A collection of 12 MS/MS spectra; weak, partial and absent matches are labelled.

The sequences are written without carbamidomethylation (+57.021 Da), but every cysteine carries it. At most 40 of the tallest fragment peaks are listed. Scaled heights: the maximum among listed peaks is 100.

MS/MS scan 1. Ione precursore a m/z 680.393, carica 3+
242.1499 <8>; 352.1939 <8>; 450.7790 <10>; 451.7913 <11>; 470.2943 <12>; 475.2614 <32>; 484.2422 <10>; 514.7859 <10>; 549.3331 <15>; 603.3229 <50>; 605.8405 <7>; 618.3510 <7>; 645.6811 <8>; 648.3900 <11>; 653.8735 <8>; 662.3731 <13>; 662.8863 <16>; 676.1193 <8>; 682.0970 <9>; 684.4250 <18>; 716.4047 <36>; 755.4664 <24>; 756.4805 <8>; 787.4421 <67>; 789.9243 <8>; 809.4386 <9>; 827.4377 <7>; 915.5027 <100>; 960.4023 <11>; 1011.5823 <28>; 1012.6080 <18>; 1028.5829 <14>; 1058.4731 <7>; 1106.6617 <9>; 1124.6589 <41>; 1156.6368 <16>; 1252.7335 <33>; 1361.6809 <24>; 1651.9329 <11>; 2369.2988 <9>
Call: KVIEK(+86.04)AQQIQALQSNVR
Reliability: 0.90
Mods: hydroxyisobutyrylation on K5
Calculated monoisotopic mass: 2038.1535 Da
Explained intensity: 71%
Cleavages seen: 11 of 16
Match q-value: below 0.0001
Species: Mus musculus
Annotation:
* 475.2614 = y4
* 603.3229 = y5 +Q
* 716.4047 = y6 +L
* 787.4421 = y7 +A
* 915.5027 = y8 +Q
* 1028.5829 = y9 +I
* 514.7859 = y9 2+
* 1156.6368 = y10 +Q
* 470.2943 = b4
* 684.4250 = b5 +K(+86.04)
* 755.4664 = b6 +A
* 1011.5823 = b8 +QQ
* 1124.6589 = b9 +I
* 1252.7335 = b10 +Q
* 662.3731 = b11 2+ +A
* 1651.9329 = b14 +LQS
* 1106.6617 = b9-H2O
* 618.3510 = b10-NH3 2+
* 653.8735 = b11-NH3 2+
* 242.1499 = QI internal

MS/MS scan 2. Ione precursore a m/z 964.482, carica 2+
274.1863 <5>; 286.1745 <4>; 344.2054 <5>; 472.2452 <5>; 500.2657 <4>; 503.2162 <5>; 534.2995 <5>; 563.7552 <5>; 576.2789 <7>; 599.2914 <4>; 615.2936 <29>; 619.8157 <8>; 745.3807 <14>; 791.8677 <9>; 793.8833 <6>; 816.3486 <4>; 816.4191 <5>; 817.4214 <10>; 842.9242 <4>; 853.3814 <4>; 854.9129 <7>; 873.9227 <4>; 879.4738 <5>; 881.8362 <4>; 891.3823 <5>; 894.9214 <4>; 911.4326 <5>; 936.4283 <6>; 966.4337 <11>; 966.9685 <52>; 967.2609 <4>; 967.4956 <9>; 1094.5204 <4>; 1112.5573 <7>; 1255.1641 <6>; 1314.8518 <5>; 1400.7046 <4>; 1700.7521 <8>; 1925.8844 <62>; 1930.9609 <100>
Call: VIEEGSPAEK(+72.02)AGLLDGDR
Reliability: 0.30
Close rivals: none of these (0.70)
Annotation:
* 745.3807 = y7
* 816.4191 = y8 +A
* 1400.7046 = y13
* 793.8833 = y15 2+ +EG
* 615.2936 = b6
* 1112.5573 = b10
* 500.2657 = y9-NH3 2+
* 1094.5204 = b10-H2O

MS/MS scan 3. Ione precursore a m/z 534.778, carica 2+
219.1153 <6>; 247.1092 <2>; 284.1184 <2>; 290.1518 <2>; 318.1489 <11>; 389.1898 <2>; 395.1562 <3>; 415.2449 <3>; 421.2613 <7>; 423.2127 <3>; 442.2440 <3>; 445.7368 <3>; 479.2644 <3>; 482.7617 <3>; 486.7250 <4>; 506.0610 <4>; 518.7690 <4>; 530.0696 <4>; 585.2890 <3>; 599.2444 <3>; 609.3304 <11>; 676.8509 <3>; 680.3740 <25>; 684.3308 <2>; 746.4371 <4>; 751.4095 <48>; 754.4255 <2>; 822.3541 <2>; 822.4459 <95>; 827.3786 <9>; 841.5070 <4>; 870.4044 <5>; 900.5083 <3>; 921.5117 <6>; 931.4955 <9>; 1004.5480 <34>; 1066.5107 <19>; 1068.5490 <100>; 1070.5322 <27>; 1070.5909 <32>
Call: M(+15.99)VAAAK(+72.02)YAR
Reliability: 0.85
Close rivals: none of these (0.15)
Mods: oxidation on M1 and lactylation on K6
Calculated monoisotopic mass: 1067.5434 Da
Explained intensity: 60%
Cleavages seen: 5 of 8
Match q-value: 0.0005
Species: Mus musculus
Annotation:
* 609.3304 = y4
* 680.3740 = y5 +A
* 751.4095 = y6 +A
* 822.4459 = y7 +A
* 921.5117 = y8 +V
* 247.1092 = b2 +M(+15.99)V
* 318.1489 = b3 +A
* 389.1898 = b4 +A
* 219.1153 = a2
* 290.1518 = a3
* 1068.5490 = prec

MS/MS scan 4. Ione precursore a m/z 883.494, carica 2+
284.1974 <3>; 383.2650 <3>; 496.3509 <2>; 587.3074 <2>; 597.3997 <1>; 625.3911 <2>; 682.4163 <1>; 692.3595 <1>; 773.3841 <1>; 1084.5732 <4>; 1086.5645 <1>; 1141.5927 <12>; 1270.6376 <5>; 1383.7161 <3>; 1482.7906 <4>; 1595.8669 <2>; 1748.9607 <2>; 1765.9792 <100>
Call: GLLVLEGPK(+86.04)WFQHR
Reliability: 0.85
Close rivals: none of these (0.15)
Mods: hydroxyisobutyrylation on K9
Calculated monoisotopic mass: 1764.9675 Da
Explained intensity: 98%
Cleavages seen: 8 of 13
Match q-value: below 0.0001
Species: Mus musculus
Annotation:
* 587.3074 = y4
* 773.3841 = y5 +W
* 1084.5732 = y7 +PK(+86.04)
* 1141.5927 = y8 +G
* 1270.6376 = y9 +E
* 1383.7161 = y10 +L
* 692.3595 = y10 2+
* 1482.7906 = y11 +V
* 1595.8669 = y12 +L
* 284.1974 = b3 +GLL
* 383.2650 = b4 +V
* 496.3509 = b5 +L
* 625.3911 = b6 +E
* 682.4163 = b7 +G
* 597.3997 = a6
* 1765.9792 = prec

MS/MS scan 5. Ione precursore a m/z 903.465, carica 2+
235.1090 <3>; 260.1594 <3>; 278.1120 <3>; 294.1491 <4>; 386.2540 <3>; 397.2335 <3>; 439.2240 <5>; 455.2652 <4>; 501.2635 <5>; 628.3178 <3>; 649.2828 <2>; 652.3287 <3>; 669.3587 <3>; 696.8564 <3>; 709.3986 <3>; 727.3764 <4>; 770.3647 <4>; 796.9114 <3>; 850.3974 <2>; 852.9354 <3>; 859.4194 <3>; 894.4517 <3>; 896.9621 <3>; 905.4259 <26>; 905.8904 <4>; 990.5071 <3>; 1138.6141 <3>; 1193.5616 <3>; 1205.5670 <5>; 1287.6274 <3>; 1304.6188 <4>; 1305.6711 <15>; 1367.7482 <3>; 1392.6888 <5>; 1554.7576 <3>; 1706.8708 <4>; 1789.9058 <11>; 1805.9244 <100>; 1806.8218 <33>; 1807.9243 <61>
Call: VNSLSPADKQQIYEK(+86.04)
Reliability: 0.20
Close rivals: VNSLSPADK(+86.04)QQIYEK (0.10); none of these (0.70)
The site of the modification is ambiguous.
Annotation, assuming the first:
* 894.4517 = y6
* 1305.6711 = y10
* 1392.6888 = y11 +S
* 696.8564 = y11 2+
* 796.9114 = y13 2+ +SL
* 1706.8708 = y14 +N
* 501.2635 = b5
* 669.3587 = b7 +PA
* 652.3287 = b7-NH3
* 1805.9244 = prec

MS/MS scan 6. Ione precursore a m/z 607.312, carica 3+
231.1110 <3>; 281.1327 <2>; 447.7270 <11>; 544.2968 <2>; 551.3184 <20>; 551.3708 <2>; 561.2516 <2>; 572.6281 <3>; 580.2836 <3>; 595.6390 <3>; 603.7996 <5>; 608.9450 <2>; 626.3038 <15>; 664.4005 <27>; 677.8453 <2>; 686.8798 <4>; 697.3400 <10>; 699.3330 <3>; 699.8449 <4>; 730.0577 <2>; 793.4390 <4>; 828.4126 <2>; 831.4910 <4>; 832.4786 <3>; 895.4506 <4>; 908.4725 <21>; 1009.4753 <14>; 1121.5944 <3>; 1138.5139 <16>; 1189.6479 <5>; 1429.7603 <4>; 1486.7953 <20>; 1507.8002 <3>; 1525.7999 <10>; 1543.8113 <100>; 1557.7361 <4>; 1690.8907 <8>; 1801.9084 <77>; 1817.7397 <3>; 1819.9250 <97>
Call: EFGGGHIK(+86.04)DELFGTVK
Reliability: 0.90
Mods: hydroxyisobutyrylation on K8
Calculated monoisotopic mass: 1818.9152 Da
Explained intensity: 72%
Cleavages seen: 9 of 15
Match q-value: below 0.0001
Species: Mus musculus
Annotation:
* 551.3184 = y5
* 664.4005 = y6 +L
* 793.4390 = y7 +E
* 908.4725 = y8 +D
* 686.8798 = y11 2+ +HIK(+86.04)
* 1429.7603 = y12 +G
* 1486.7953 = y13 +G
* 1543.8113 = y14 +G
* 1690.8907 = y15 +F
* 1525.7999 = y14-H2O
* 447.7270 = b8-H2O 2+
* 1009.4753 = b9-H2O
* 1138.5139 = b10-H2O
* 626.3038 = b11-H2O 2+
* 699.8449 = b12-H2O 2+
* 1557.7361 = b14-NH3
* 828.4126 = b15-H2O 2+
* 1819.9250 = prec

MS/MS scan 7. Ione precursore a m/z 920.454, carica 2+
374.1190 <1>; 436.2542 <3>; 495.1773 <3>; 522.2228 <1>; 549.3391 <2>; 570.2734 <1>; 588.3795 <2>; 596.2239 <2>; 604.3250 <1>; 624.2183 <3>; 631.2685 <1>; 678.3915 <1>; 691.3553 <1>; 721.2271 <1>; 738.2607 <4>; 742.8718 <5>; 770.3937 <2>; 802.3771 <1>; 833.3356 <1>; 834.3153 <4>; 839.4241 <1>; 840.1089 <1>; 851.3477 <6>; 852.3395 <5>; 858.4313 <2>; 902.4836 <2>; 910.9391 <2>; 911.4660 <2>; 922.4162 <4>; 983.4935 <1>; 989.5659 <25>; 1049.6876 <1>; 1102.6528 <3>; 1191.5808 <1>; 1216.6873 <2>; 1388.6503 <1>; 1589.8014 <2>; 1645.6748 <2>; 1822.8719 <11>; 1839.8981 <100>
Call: YSDEENLPEK(+86.04)LAAFK
Reliability: 0.90
Mods: hydroxyisobutyrylation on K10
Calculated monoisotopic mass: 1838.8938 Da
Explained intensity: 76%
Cleavages seen: 7 of 14
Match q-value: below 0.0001
Species: Mus musculus
Annotation:
* 436.2542 = y4
* 549.3391 = y5 +L
* 989.5659 = y8 +PEK(+86.04)
* 1102.6528 = y9 +L
* 1216.6873 = y10 +N
* 1589.8014 = y13 +DEE
* 495.1773 = b4
* 624.2183 = b5 +E
* 738.2607 = b6 +N
* 851.3477 = b7 +L
* 721.2271 = b6-NH3
* 833.3356 = b7-H2O
* 834.3153 = b7-NH3
* 596.2239 = a5
* 911.4660 = prec-H2O 2+
* 1839.8981 = prec
* 374.1190 = DEE internal

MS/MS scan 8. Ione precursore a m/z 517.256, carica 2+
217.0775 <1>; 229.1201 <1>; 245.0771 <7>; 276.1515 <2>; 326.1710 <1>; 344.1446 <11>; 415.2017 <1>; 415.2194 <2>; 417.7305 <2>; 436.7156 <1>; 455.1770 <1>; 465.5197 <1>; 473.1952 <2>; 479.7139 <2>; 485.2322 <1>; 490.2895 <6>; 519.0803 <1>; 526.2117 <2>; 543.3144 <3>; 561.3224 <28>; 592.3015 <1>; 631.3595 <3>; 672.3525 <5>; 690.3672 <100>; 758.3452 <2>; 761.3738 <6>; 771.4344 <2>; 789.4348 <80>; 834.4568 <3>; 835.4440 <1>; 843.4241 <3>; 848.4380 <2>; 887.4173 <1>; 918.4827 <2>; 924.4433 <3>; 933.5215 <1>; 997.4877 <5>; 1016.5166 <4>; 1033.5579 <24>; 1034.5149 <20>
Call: DEVEAK(+86.04)EK
Reliability: 0.85
Close rivals: none of these (0.15)
Mods: hydroxyisobutyrylation on K6
Calculated monoisotopic mass: 1032.4975 Da
Explained intensity: 74%
Cleavages seen: 6 of 7
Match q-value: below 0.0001
Species: Mus musculus
Annotation:
* 276.1515 = y2 +EK
* 490.2895 = y3 +K(+86.04)
* 561.3224 = y4 +A
* 690.3672 = y5 +E
* 789.4348 = y6 +V
* 918.4827 = y7 +E
* 245.0771 = b2 +DE
* 344.1446 = b3 +V
* 473.1952 = b4 +E
* 758.3452 = b6 +AK(+86.04)
* 543.3144 = y4-H2O
* 672.3525 = y5-H2O
* 771.4344 = y6-H2O
* 455.1770 = b4-H2O
* 526.2117 = b5-H2O
* 229.1201 = EV internal
* 415.2194 = EAK(+86.04) internal

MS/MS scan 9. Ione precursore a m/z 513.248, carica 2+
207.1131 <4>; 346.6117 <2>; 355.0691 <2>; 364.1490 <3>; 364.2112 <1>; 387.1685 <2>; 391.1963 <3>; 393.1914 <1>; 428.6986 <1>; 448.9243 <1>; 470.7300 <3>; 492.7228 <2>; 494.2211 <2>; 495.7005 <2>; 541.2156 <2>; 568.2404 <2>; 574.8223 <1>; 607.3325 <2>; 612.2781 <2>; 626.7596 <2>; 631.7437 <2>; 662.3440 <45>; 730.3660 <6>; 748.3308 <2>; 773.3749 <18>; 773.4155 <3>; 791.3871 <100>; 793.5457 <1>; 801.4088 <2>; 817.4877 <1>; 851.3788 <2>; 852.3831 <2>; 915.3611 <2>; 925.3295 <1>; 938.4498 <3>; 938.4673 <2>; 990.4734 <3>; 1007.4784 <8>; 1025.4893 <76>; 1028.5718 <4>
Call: SFEGK(+86.04)TDR
Reliability: 0.90
Mods: hydroxyisobutyrylation on K5
Calculated monoisotopic mass: 1024.4825 Da
Explained intensity: 79%
Cleavages seen: 5 of 7
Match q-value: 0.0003
Species: Mus musculus
Annotation:
* 391.1963 = y3 +TDR
* 662.3440 = y5 +GK(+86.04)
* 791.3871 = y6 +E
* 938.4498 = y7 +F
* 364.1490 = b3 +SFE
* 851.3788 = b7
* 773.3749 = y6-H2O
* 207.1131 = a2
* 1025.4893 = prec
* 852.3831 = b7 isotope

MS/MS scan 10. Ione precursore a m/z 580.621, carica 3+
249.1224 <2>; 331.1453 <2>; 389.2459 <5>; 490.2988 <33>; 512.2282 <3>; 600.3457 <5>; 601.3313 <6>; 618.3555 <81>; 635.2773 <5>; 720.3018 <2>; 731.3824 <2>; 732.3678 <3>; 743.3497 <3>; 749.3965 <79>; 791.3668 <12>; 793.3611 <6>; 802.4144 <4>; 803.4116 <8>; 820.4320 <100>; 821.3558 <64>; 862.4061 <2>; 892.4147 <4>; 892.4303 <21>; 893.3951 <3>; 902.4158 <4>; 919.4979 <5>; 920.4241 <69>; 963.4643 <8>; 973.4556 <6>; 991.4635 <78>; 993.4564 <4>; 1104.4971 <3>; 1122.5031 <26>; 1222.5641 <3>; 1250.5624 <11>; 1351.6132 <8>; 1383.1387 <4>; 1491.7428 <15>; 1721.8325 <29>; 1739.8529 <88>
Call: not identified

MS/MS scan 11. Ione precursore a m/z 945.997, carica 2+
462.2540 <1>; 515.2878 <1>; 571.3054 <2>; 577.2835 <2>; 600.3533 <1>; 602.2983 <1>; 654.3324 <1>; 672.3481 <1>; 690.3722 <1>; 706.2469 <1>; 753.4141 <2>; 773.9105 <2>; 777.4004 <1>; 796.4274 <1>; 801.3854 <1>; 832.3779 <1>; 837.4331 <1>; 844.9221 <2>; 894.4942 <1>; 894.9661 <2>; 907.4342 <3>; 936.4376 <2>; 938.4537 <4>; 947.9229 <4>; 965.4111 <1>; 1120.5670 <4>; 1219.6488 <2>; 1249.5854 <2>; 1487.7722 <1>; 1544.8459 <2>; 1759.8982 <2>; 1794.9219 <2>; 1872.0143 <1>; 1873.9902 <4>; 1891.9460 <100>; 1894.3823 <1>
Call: LGELTGTVK(+86.04)ESLDEVSK
Reliability: 0.40
Close rivals: none of these (0.60)
Annotation:
* 462.2540 = y4
* 577.2835 = y5 +D
* 690.3722 = y6 +L
* 777.4004 = y7 +S
* 1120.5670 = y9 +K(+86.04)E
* 1219.6488 = y10 +V
* 796.4274 = y14 2+
* 571.3054 = b6
* 672.3481 = b7 +T
* 1759.8982 = y16-H2O
* 753.4141 = b8-H2O

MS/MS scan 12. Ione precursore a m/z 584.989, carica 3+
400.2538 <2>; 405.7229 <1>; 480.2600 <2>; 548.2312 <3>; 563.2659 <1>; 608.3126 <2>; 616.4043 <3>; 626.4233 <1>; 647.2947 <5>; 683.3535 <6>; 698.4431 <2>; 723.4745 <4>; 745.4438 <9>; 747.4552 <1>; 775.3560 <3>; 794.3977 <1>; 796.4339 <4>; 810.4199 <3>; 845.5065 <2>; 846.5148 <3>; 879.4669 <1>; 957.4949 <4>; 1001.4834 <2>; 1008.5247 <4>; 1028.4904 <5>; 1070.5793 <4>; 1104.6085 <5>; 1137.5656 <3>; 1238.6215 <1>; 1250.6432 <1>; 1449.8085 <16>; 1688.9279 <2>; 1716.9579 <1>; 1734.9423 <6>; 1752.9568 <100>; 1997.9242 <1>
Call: PRPEQWK(+86.04)EIASVVK
Reliability: 0.40
Close rivals: none of these (0.60)
Annotation:
* 616.4043 = y6
* 745.4438 = y7 +E
* 480.2600 = b4
* 608.3126 = b5 +Q
* 794.3977 = b6 +W
* 1008.5247 = b7 +K(+86.04)
* 1137.5656 = b8 +E
* 1250.6432 = b9 +I
* 1752.9568 = prec

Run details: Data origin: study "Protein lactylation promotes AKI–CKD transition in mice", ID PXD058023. Source species: Mus musculus. The study asks whether protein lactylation drives the transition from acute kidney injury to chronic kidney disease in mice. Severe and moderate ischemic AKI models (35 or 25 min bilateral renal ischemia) were compared, and the lactylome of kidney tissue was profiled over time after injury. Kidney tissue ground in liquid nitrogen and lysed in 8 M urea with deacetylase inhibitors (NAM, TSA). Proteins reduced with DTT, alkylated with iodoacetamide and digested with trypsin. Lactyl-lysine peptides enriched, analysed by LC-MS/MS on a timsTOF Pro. Protein digestion was performed with trypsin. The experiment used timsTOF Pro as its mass spectrometer. Charge deconvolution was applied to those fragments whose charge was readable.